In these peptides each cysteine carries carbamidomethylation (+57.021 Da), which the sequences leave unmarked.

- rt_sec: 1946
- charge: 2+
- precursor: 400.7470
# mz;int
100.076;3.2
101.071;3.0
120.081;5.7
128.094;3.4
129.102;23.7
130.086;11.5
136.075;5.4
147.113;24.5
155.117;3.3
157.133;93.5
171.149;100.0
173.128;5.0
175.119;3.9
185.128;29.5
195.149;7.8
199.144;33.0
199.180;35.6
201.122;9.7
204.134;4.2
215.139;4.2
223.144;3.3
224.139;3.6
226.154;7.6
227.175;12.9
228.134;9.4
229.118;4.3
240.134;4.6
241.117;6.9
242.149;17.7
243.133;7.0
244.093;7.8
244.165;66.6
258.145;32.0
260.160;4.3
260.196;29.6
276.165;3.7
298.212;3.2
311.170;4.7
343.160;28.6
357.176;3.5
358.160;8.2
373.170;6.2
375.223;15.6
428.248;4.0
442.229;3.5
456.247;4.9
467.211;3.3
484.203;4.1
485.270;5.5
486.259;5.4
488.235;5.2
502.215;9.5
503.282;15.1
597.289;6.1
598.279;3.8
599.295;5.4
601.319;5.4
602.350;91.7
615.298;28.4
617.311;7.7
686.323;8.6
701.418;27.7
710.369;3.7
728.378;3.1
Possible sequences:
#1 VVVQDLK [high, 99%]
Modifications: none; Mass error: -1.1 ppm; Cleavages seen: 6 of 6; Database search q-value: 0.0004; Precursor neutral mass: 799.479 Da; Order taken from the database: none
Ion assignments:
- y1, 147.113
- y2, 260.196
- y3, 375.223
- y4, 503.282
- y5, 602.350
- y6, 701.418
- b2, 199.144
- b3, 298.212
- y1-H2O, 129.102
- y1-NH3, 130.086
- y4-H2O, 485.270
- y4-NH3, 486.259
- a2, 171.149
- VQD internal, 343.160
- QDL internal, 357.176
- VVQD internal, 442.229
- VQDL internal, 456.247
- imm. Q, 101.071

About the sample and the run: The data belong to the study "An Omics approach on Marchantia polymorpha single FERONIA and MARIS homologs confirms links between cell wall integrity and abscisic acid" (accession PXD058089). The sample was taken from Marchantia polymorpha. Experimental condition: run type: fraction series; material: thallus with rhizoids; pooled conditions: Tak-1, Tak-2, Mpfer-1, Mpmri-1; extract: strong cation exchange fractionation; fraction: SCX fraction 5. The digesting enzyme was trypsin. The mass spectrometer used was Q Exactive Plus, with HCD as the fragmentation method.